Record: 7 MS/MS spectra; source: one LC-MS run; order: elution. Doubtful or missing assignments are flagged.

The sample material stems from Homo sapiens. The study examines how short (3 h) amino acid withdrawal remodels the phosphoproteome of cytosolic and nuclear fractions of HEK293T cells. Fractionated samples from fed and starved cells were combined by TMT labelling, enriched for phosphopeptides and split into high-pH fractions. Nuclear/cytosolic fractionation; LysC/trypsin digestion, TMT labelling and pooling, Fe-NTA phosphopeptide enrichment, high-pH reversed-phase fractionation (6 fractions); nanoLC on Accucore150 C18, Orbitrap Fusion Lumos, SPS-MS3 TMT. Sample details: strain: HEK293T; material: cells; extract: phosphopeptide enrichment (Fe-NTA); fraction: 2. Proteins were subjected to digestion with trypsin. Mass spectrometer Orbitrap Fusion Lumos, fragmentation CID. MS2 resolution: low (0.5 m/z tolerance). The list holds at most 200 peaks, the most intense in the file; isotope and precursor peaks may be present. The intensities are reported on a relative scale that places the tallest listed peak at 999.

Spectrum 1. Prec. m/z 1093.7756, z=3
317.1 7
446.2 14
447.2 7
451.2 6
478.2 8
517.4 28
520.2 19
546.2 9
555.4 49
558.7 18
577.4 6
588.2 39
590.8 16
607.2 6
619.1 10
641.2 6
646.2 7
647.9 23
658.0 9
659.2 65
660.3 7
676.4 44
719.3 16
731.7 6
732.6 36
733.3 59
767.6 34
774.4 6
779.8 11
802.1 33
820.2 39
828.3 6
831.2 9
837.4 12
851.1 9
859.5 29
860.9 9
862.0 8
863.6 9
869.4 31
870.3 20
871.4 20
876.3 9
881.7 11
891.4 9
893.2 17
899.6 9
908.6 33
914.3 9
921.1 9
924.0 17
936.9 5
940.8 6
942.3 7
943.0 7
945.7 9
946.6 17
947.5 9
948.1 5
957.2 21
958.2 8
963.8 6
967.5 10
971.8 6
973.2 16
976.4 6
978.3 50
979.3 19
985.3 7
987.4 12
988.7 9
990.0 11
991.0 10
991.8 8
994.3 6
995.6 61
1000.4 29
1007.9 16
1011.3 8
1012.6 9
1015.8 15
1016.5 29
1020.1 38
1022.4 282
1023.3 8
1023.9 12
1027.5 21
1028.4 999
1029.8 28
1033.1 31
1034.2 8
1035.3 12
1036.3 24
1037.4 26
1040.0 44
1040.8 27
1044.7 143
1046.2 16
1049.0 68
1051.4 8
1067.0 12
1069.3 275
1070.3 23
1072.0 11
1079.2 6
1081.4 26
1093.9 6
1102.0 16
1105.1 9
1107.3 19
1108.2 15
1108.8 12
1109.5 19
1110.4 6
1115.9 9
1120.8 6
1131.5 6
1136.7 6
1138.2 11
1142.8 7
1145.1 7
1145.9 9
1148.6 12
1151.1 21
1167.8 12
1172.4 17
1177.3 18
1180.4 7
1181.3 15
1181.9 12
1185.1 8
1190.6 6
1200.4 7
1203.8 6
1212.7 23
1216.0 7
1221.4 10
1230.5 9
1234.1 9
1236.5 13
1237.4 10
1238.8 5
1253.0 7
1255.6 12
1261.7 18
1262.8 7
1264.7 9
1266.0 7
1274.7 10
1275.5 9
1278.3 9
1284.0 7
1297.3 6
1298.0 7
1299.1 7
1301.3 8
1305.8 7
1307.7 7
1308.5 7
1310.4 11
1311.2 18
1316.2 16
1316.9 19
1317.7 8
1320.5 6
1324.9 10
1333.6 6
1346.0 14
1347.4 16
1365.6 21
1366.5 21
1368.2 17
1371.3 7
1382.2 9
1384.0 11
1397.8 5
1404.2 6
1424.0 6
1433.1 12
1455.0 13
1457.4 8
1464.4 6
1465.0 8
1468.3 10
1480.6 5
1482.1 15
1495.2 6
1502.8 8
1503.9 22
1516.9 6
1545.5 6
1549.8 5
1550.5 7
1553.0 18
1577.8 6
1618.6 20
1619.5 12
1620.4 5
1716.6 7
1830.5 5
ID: (+229.16)-SEAAAPHTDAGGGLS(+79.97)SDEEEGT(+79.97)SSQ(+0.98)AEAAR with an M+1 precursor [60%]; alternatively (+229.16)-SEAAAPHTDAGGGLS(+79.97)S(+79.97)DEEEGTSSQAEAAR with an M+2 precursor [20%]; alternatively something else [20%]
Peak annotations for the leading candidate:
ion	m/z
b_9^2	555.4
b_4	588.2
b_12^2	647.9
b_5	659.2
b_5 isotope	660.3
b_13^2	676.4
y_7	733.3
b_15-H3PO4^2	767.6
y_8	820.2
b_17-H2O^2	908.6
y_21-H3PO4^2	1036.3
b_19-H2O^2	1037.4
a_9	1081.4
b_29-H3PO4^2	1503.9

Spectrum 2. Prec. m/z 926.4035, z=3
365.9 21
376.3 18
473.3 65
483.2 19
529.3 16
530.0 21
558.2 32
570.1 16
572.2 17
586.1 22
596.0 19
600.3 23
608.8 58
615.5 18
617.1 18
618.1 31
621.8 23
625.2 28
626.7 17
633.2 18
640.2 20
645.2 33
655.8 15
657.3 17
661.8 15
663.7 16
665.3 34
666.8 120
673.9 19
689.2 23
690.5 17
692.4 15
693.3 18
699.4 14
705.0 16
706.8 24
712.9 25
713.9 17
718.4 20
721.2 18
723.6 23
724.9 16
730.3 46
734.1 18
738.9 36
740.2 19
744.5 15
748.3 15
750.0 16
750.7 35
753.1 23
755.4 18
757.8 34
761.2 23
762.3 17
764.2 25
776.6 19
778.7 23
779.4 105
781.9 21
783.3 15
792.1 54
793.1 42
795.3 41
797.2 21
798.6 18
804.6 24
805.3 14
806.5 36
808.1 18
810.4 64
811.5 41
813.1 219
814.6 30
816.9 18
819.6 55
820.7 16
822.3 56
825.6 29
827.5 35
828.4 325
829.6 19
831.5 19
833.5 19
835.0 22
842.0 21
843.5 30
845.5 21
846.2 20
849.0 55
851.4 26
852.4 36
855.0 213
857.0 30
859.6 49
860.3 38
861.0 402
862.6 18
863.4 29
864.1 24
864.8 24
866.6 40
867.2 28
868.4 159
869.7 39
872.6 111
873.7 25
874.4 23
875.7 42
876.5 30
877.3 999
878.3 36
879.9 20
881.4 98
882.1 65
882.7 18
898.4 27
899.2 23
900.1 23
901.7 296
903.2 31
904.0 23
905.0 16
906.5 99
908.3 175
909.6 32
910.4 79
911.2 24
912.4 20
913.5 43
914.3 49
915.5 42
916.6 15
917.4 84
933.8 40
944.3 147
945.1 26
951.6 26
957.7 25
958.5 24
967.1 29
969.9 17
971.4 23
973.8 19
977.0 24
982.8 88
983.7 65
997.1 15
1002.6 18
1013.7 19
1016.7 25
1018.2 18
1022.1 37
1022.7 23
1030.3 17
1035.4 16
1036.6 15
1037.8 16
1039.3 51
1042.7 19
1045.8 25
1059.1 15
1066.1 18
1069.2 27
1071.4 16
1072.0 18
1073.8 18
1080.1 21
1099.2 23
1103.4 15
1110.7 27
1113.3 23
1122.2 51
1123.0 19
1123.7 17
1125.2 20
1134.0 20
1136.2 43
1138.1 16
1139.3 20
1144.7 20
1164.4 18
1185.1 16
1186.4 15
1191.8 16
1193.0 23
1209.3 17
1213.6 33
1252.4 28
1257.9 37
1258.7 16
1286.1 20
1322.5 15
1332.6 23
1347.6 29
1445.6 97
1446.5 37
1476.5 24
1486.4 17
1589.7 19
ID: (+229.16)-EGAASPAPET(+79.97)PQPTS(+79.97)PETS(+79.97)PK(+229.16) [75%]; alternatively (+229.16)-EGAASPAPET(+79.97)PQPTSPET(+79.97)S(+79.97)PK(+229.16) [10%]; alternatively (+229.16)-EGAASPAPET(+79.97)PQPTS(+79.97)PET(+79.97)SPK(+229.16) [5%]
These differ only in where the modification sits.
Peak annotations for the leading candidate:
ion	m/z
y_2	473.3
b_4	558.2
y_3	640.2
y_9^2	666.8
y_11^2	779.4
b_7 or b_14-H2O^2	813.1
y_12-H2O^2	861.0
b_8	910.4
y_14^2	982.8
y_9	1332.6
b_12	1445.6
b_12 isotope	1446.5

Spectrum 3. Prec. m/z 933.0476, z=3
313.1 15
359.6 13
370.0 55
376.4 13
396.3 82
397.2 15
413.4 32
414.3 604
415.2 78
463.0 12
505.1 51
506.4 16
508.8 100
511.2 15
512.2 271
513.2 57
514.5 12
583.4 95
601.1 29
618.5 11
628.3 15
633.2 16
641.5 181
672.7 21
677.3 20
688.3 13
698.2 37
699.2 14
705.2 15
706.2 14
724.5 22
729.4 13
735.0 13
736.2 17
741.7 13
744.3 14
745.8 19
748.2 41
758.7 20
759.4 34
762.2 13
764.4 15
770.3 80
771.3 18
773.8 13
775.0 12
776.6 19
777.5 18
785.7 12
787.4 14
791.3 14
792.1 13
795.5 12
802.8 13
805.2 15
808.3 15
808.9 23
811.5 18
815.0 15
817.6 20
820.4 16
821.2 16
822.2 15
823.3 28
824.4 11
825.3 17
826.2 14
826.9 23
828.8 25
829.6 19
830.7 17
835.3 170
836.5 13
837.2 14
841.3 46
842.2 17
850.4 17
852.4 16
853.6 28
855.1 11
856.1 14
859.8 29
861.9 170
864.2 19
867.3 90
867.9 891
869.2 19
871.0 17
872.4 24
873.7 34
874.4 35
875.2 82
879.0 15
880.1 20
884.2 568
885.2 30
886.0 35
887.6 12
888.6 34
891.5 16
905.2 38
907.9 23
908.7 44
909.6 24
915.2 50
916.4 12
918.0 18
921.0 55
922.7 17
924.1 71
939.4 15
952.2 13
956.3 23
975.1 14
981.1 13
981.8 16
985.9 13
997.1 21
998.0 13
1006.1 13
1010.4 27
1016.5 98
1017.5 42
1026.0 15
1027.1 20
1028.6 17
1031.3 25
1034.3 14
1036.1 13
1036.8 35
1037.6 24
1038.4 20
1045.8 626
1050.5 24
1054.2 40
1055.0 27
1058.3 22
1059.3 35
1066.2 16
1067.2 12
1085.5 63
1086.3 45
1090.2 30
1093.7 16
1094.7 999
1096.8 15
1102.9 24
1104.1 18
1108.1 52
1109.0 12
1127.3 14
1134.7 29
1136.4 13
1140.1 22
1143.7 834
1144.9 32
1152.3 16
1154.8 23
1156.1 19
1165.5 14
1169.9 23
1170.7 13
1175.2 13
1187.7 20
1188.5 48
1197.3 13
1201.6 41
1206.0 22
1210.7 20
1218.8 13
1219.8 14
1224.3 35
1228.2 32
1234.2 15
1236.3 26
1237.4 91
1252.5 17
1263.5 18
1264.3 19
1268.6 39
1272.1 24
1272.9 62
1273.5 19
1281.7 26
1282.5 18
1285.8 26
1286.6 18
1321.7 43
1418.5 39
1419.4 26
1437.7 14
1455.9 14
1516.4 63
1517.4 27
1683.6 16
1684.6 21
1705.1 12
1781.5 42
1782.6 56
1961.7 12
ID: (+229.16)-T(+79.97)TPPPGRPPAPS(+79.97)S(+79.97)EEEDGEAVAH [55%]; alternatively (+229.16)-TT(+79.97)PPPGRPPAPS(+79.97)S(+79.97)EEEDGEAVAH [40%]
These differ only in where the modification sits.
Peak annotations for the leading candidate:
ion	m/z
b_2-H3PO4 or y_8^2	414.3
b_2	512.2
b_2 isotope	513.2
y_6	583.4
y_13^2	758.7
b_14-H3PO4^2	872.4
y_9	956.3
b_7	1016.5
b_7 isotope	1017.5
b_16^2	1050.5
b_17-H3PO4^2	1059.3
y_10	1085.5
y_21-H3PO4^2 or y_20^2	1094.7
b_17^2	1108.1
y_21^2	1143.7
b_20-H3PO4^2	1187.7
b_21-H3PO4^2	1237.4
b_22-H3PO4^2	1272.9
b_10	1281.7
b_10 isotope	1282.5
y_13-H3PO4	1418.5
y_13	1516.4
y_13 isotope	1517.4
y_15	1684.6
y_16	1781.5
y_16 isotope	1782.6

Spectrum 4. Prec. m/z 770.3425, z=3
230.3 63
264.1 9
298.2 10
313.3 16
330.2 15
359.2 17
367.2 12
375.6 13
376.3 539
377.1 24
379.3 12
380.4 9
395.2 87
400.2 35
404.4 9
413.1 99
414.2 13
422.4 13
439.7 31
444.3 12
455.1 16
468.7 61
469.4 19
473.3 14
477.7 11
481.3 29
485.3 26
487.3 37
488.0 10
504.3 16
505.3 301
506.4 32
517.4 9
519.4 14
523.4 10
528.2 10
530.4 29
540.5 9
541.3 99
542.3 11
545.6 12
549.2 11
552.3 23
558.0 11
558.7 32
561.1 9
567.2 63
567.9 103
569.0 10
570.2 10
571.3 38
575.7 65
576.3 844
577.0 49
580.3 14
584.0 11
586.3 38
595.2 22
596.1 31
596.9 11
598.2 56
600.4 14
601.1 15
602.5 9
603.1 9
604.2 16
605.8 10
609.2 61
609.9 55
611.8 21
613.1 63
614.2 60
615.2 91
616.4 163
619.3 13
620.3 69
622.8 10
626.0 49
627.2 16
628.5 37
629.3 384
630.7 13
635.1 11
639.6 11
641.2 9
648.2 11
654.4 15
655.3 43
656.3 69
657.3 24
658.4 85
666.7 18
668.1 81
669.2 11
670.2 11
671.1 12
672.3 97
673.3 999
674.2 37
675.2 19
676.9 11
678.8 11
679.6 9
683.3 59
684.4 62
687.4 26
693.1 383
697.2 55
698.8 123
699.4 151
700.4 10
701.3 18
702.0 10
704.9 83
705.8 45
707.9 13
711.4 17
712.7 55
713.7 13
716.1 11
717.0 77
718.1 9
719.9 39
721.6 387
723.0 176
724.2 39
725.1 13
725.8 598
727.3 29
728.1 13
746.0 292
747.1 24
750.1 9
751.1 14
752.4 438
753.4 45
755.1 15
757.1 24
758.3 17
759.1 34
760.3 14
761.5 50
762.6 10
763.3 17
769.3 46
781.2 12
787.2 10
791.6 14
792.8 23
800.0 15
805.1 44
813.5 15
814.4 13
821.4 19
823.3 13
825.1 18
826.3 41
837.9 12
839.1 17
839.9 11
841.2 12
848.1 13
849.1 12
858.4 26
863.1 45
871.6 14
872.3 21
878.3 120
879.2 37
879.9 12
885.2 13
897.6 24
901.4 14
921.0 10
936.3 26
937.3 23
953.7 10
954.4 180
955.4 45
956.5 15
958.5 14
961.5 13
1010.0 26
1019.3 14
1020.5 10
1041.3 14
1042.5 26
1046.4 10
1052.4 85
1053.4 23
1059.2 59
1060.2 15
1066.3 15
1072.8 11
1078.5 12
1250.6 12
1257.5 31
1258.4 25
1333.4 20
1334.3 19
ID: (+229.16)-LAGGQTS(+79.97)QPTT(+79.97)PLTS(+79.97)PQR [50%]; alternatively (+229.16)-LAGGQT(+79.97)SQPTT(+79.97)PLTS(+79.97)PQR [25%]; alternatively (+229.16)-LAGGQTS(+79.97)QPTT(+79.97)PLT(+79.97)SPQR [5%]; alternatively something else [20%]
These differ only in where the modification sits.
Peak annotations for the leading candidate:
ion	m/z
y_3	400.2
y_4	567.2
y_10^2	629.3
b_5	656.3
b_5 isotope	657.3
y_6-H3PO4	683.3
y_11^2	693.1
y_7	878.3
y_7 isotope	879.2
b_8-H3PO4	954.4
b_8	1052.4
b_8 isotope	1053.4
y_10	1257.5
y_10 isotope	1258.4

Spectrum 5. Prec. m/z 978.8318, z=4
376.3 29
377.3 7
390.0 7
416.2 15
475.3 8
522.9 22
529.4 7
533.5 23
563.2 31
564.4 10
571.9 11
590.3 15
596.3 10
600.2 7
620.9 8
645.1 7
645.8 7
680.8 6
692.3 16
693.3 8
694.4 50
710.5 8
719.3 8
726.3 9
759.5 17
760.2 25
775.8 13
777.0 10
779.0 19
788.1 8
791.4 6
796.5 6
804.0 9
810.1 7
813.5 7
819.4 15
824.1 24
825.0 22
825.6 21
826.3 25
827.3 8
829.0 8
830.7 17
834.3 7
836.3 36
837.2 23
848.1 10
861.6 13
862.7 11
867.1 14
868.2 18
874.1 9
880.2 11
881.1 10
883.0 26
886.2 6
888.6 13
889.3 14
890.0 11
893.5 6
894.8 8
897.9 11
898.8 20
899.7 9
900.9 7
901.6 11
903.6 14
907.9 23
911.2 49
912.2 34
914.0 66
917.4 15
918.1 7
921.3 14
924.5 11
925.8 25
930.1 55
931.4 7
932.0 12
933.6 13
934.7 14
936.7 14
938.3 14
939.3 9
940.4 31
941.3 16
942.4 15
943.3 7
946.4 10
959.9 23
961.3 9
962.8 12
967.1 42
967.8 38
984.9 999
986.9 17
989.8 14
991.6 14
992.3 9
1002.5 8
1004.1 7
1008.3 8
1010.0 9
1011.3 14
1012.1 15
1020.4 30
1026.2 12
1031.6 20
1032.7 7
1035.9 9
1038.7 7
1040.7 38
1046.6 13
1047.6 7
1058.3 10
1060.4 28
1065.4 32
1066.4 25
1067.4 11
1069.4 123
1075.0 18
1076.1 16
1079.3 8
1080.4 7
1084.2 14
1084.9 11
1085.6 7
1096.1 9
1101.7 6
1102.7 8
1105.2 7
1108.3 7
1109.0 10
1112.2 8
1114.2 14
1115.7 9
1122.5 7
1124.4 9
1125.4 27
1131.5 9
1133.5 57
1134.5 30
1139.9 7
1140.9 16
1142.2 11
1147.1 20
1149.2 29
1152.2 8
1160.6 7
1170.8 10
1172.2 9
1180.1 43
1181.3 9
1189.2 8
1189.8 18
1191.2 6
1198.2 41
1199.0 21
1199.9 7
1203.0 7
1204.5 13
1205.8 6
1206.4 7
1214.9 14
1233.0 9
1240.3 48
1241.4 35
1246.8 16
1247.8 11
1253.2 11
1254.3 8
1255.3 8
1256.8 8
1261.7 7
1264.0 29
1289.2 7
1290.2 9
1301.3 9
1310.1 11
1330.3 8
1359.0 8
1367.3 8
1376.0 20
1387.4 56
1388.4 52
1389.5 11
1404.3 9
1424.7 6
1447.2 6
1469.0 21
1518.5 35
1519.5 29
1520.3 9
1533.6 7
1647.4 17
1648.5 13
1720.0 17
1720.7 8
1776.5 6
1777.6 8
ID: (+229.16)-S(+79.97)DDTS(+79.97)DDDFMEEGGEEDGGS(+79.97)DGMGGDGSEFLQR [35%]; alternatively (+229.16)-SDDT(+79.97)S(+79.97)DDDFMEEGGEEDGGS(+79.97)DGMGGDGSEFLQR [25%]; alternatively (+229.16)-S(+79.97)DDT(+79.97)SDDDFMEEGGEEDGGS(+79.97)DGMGGDGSEFLQR [20%]; alternatively something else [20%]
These differ only in where the modification sits.
Peak annotations for the leading candidate:
ion	m/z
y_4	563.2
y_4 isotope	564.4
y_7	836.3
y_7 isotope	837.2
y_17^2	883.0
y_10	1065.4
y_10 isotope	1066.4
y_21^2	1069.4
b_7	1125.4
y_22^2	1133.5
b_8	1240.3
b_8 isotope	1241.4
b_9	1387.4
b_9 isotope	1388.4

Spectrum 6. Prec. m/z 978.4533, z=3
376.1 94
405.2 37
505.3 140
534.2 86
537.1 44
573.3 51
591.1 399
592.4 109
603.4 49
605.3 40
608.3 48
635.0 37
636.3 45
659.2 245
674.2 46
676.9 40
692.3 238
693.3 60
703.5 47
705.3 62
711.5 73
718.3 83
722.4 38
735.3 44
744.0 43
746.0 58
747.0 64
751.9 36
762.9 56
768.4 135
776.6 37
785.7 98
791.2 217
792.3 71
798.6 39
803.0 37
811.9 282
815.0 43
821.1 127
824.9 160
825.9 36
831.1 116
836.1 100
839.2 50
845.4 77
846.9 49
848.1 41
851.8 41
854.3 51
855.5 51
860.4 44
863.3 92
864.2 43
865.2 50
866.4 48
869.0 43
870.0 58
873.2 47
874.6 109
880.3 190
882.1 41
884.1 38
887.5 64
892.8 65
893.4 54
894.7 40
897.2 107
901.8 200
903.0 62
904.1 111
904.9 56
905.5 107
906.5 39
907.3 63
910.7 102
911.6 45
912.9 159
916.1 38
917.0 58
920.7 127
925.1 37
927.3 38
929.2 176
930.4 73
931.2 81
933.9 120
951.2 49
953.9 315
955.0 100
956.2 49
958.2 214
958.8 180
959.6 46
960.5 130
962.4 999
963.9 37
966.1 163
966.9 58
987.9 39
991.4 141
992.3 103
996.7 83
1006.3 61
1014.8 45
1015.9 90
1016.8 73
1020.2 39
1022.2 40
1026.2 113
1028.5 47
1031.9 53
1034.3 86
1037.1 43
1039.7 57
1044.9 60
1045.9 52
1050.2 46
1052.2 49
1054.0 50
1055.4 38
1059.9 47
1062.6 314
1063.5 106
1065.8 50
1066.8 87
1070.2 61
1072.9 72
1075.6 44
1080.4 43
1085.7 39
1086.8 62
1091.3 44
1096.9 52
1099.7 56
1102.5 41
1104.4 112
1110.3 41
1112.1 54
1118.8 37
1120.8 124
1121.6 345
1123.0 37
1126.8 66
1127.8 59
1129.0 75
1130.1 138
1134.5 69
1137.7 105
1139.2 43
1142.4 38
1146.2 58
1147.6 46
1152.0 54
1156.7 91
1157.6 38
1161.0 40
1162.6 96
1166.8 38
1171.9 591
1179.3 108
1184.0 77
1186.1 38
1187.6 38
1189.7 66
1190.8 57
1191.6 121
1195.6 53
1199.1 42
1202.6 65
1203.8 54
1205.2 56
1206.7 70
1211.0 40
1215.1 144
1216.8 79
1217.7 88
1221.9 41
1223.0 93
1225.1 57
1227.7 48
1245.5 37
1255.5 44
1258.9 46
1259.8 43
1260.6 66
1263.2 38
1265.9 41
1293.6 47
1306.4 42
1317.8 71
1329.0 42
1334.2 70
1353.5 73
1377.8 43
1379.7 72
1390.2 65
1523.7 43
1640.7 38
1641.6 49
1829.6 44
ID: (+229.16)-DNSIS(+79.97)PESDVDTASTISLVTGETER with an M+1 precursor [65%]; alternatively (+229.16)-DNSISPES(+79.97)DVDTASTISLVTGETER with an M+1 precursor [15%]; alternatively something else [20%]
These differ only in where the modification sits.
Peak annotations for the leading candidate:
ion	m/z
y_4	534.2
y_5	591.1
b_4	659.2
y_6	692.3
y_6 isotope	693.3
b_12^2	785.7
y_7	791.2
y_7 isotope	792.3
b_13-H2O^2	811.9
b_13^2	821.1
y_17^2	897.2
b_16-H2O^2	962.4
b_17-H3PO4^2	966.1
y_9	991.4
y_9 isotope	992.3
b_7-H2O	1034.3
b_18-H2O^2	1062.6
y_10	1104.4
b_19^2	1120.8
y_21^2	1137.7
b_20-H2O^2	1162.6
b_20^2	1171.9
b_10	1353.5

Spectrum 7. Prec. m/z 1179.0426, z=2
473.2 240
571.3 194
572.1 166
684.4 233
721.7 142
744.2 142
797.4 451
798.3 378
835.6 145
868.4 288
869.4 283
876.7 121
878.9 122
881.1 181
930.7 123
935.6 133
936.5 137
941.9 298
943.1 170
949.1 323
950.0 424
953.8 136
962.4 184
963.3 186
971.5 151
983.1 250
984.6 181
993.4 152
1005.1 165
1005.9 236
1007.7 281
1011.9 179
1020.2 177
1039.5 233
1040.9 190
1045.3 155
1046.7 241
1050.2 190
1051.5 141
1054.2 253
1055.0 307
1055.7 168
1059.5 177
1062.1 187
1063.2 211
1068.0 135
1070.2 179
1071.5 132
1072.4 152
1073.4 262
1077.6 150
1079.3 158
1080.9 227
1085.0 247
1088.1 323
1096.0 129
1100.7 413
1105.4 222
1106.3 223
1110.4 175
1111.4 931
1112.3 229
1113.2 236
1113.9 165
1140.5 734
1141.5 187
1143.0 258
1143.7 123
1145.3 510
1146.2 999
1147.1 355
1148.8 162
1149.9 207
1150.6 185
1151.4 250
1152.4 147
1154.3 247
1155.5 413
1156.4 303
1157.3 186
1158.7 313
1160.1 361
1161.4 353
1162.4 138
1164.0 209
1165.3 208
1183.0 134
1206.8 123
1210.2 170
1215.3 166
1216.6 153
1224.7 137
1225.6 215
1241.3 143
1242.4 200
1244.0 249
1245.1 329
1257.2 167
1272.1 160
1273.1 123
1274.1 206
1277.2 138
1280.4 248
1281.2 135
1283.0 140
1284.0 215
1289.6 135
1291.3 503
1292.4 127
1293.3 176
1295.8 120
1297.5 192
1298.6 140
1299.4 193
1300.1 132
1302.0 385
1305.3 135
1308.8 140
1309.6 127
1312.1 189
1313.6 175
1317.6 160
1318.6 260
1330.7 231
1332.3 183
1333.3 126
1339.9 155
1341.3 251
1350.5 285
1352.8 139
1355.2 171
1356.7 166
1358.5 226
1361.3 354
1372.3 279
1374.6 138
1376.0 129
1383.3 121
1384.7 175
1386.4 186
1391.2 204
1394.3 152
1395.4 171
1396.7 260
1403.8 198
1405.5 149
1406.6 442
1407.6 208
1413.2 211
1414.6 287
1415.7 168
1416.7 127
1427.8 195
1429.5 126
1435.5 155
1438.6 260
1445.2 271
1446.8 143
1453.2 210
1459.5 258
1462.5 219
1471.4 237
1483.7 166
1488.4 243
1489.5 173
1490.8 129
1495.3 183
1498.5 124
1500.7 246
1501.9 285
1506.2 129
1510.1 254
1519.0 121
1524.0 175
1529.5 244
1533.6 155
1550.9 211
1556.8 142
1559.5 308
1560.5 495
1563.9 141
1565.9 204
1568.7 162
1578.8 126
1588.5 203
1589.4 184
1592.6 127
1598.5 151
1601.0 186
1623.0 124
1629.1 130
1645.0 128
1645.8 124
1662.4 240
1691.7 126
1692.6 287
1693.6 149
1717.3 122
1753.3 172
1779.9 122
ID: no peptide assigned